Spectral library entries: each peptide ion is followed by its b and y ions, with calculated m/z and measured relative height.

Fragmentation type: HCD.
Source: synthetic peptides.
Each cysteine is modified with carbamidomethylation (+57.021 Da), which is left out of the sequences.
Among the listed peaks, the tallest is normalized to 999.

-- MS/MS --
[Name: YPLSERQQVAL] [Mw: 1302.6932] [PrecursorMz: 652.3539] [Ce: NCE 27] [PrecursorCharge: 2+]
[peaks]
132.1019; I=110 (y1),
203.1390; I=310 (y2),
261.1234; I=380 (b2),
302.2074; I=60 (y3),
374.2074; I=160 (b3),
430.2660; I=10 (y4),
461.2395; I=90 (b4),
501.7538; I=849 (b8^2+),
522.2958; I=30 (y9^2+),
551.2880; I=999 (b9^2+),
558.3246; I=10 (y5),
570.8222; I=799 (y10^2+),
586.8066; I=679 (b10^2+),
590.2820; I=30 (b5),
714.4257; I=130 (y6),
746.3832; I=50 (b6),
843.4683; I=170 (y7),
874.4418; I=80 (b7),
930.5003; I=709 (y8),
1002.5003; I=310 (b8),
1043.5844; I=659 (y9),
1101.5687; I=300 (b9),
1140.6372; I=230 (y10),
1172.6058; I=80 (b10)

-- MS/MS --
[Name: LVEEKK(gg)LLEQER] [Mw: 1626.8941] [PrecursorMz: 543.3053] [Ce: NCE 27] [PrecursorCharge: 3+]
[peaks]
175.1190; I=20 (y1),
213.1598; I=180 (b2),
304.1616; I=20 (y2),
342.2024; I=10 (b3),
432.2201; I=50 (y3),
477.7846; I=20 (b7^2+),
534.3266; I=10 (b8^2+),
561.2627; I=150 (y4),
579.3355; I=90 (y8^2+),
643.8568; I=110 (y9^2+),
674.3468; I=160 (y5),
708.3781; I=999 (y10^2+),
757.9123; I=420 (y11^2+),
787.4308; I=70 (y6),
841.4778; I=10 (b6),
954.5618; I=30 (b7),
1029.5687; I=50 (y7)

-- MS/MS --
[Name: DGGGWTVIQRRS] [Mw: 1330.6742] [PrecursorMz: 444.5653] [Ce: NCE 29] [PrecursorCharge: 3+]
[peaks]
106.0499; I=100 (y1),
173.0557; I=210 (b2),
230.0771; I=70 (b3),
262.1510; I=10 (y2),
287.0986; I=20 (b4),
330.2010; I=60 (y5^2+),
379.7352; I=130 (y6^2+),
430.2591; I=999 (y7^2+),
523.2987; I=400 (y8^2+),
551.8094; I=579 (y9^2+),
580.3202; I=919 (y10^2+),
608.8309; I=310 (y11^2+),
613.8231; I=140 (b11^2+)

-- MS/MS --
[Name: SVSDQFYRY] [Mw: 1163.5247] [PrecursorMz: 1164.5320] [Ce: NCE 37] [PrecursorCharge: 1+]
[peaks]
187.1077; I=552 (b2),
274.1397; I=179 (b3),
338.1823; I=239 (y2),
389.1667; I=253 (b4),
501.2456; I=134 (y3),
517.2253; I=194 (b5),
648.3140; I=89 (y4),
664.2937; I=134 (b6),
776.3726; I=999 (y5),
891.3995; I=45 (y6),
983.4581; I=194 (b8)